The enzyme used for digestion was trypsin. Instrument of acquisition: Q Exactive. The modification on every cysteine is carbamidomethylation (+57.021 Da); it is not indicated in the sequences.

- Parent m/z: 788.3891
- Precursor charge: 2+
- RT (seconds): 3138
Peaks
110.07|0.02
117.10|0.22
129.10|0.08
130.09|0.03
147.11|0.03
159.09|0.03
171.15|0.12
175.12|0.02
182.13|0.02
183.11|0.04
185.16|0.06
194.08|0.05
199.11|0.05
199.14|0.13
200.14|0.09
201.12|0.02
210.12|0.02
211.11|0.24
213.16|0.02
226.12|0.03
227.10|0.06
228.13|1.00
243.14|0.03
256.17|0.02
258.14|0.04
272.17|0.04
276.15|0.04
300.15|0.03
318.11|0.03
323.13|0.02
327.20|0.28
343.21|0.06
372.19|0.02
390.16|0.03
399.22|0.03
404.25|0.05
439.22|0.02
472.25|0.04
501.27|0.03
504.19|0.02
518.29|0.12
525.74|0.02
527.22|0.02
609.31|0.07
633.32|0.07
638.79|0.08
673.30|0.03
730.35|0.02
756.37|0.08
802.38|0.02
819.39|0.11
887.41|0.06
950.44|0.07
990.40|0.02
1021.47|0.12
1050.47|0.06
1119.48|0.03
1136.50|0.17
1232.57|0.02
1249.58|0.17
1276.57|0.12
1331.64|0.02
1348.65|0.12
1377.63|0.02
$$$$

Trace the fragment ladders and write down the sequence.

A precursor at m/z 788.3891 with charge 2+ means a neutral mass of 1574.764 Da.

y ladder as read from the C-terminus, with water plus a proton (19.018) as the base:
y1 147.11: +128.09 = K
y2 276.15: +129.04 = E
y3 404.25: +128.10 = K
y4 518.29: +114.04 = N
y5 633.32: +115.03 = D
y6 819.39: +186.07 = W
y7 950.44: +131.05 = M
y8 1021.47: +71.03 = A
y9 1136.50: +115.03 = D
y10 1249.58: +113.08 = L/I
y11 1348.65: +99.07 = V
The gap from the last y ion to the whole peptide (MH+) is 227.12, which corresponds to a gap that could be A + R, or L/I + N, or Q + V

The b-ion series, read from the N-terminus, with a start of 1.007 (one proton):
b2 228.13: +227.12 = a gap that could be A + R, or L/I + N, or Q + V
b3 327.20: +99.07 = V

Combined: <227.12>VLDAMWDNKEK. These steps give only the mass of each gap. Leu and Ile weigh the same, so both are written L.

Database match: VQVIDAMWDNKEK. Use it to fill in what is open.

VQ accounts for the 227.12 gap (calc. 227.127).
The peptide's calculated mass is 1574.776 Da.

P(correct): 0.99
Matched peaks: y1 = 147.11 | y2 = 276.15 | y3 = 404.25 | y4 = 518.29 | y5 = 633.32 | y6 = 819.39 | y7 = 950.44 | y8 = 1021.47 | y9 = 1136.50 | y10 = 1249.58 | y11 = 1348.65 | b2 = 228.13 | b3 = 327.20 | y1-H2O = 129.10 | y1-NH3 = 130.09 | y2-H2O = 258.14 | y4-NH3 = 501.27 | y9-NH3 = 1119.48 | y12-NH3++ = 730.35 | b2-H2O = 210.12 | b2-NH3 = 211.11 | a2 = 200.14 | internal VI-CO = 185.16 | internal VI = 213.16 | internal NK = 243.14 | internal IDA = 300.15 | internal NKE = 372.19 | internal VIDA = 399.22 | imm W = 159.09
Apparently also in the isolation window: VVTPEYMFHEAPR [z=2] - y1 = 175.12 | b2 = 199.14 | y2 = 272.17 | y3 = 343.21 | y4 = 472.25 | y5 = 609.31 | y6 = 756.37 | y7 = 887.41 | y8 = 1050.47 | y10 = 1276.57